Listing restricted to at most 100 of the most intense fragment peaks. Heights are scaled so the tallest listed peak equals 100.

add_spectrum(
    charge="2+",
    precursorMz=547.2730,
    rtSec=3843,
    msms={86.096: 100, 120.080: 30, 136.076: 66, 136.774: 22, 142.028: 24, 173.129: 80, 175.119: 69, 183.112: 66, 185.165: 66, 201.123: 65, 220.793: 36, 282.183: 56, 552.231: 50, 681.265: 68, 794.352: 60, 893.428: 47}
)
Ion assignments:
ion	m/z
Imm-L/I	86.096
a2	173.129
y1	175.119
b2-H2O	183.112
b2	201.123
b3-H2O	282.183
y4	552.231
y5	681.265
y6	794.352
y7	893.428
First choice: VTVIEMMDR (confidence 0.99)
Mods: none | Molecular formula: C45H80N12O15S2 | Precursor mass error: +0.6 ppm | Protein: Dihydrolipoyl dehydrogenase (SP_1161, A0A0H2UQ86)

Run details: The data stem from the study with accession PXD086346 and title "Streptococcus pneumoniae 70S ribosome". Organism: Streptococcus pneumoniae TIGR4. Sample conditions: strain: TIGR4; material: purified 70S ribosome; genotype: wild type; extract: in-gel trypsin digest, three gel slices. Digestion was done with trypsin. Acquisition was done on Q Exactive HF.